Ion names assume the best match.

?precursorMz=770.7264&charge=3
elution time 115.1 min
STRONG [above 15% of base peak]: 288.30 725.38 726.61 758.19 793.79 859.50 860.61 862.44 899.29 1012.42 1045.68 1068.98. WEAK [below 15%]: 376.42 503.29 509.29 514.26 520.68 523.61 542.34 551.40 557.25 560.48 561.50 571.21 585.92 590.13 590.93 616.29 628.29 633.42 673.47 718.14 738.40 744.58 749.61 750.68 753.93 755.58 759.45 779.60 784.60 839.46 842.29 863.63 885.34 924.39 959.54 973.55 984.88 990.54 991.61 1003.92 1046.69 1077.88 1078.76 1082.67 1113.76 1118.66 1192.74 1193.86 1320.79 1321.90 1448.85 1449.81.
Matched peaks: y2 = 288.30; b2 = 503.29; y4 = 514.26; b3 = 616.29; y5 = 628.29; y10²⁺ = 633.42; b4 = 673.47; y6 = 725.38; b5 = 744.58; b11²⁺ = 793.79; b12²⁺ = 842.29; b6 = 859.50; b6 13C = 860.61; y7 = 862.44; y7 13C = 863.63; b13²⁺ = 899.29; y16²⁺ = 984.88; y8 = 990.54; b15²⁺ = 1012.42; b7 = 1045.68; b7 13C = 1046.69; b16²⁺ = 1068.98; y9 = 1118.66; b8 = 1192.74; b8 13C = 1193.86; b9 = 1320.79; b9 13C = 1321.90; b10 = 1448.85
Peptide: (tmt)-IC(cam)LGADWFQQHPNPEIR
P(correct): 0.99
Alternatives: none close
Modified residues: a TMT 6/10/11-plex tag on the N-terminus and carbamidomethylation on C2
Formula: C101[13C]4H157N28[15N]O28S
Precursor error: -0.2 ppm
Intensity explained: 60%
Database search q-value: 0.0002
Measured neutral mass: 2309.157 Da
Residues whose order the peaks leave open: P14-E15

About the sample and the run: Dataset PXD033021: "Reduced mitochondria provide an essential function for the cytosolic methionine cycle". Species sampled: Paratrimastix pyriformis. Sample conditions: material: cells; tmt channels: differential centrifugation subcellular fractions (LOPIT). The protease used was trypsin. Instrument: Orbitrap Fusion; fragmentation: CID. The fragment scans are low resolution (about ±0.5 m/z).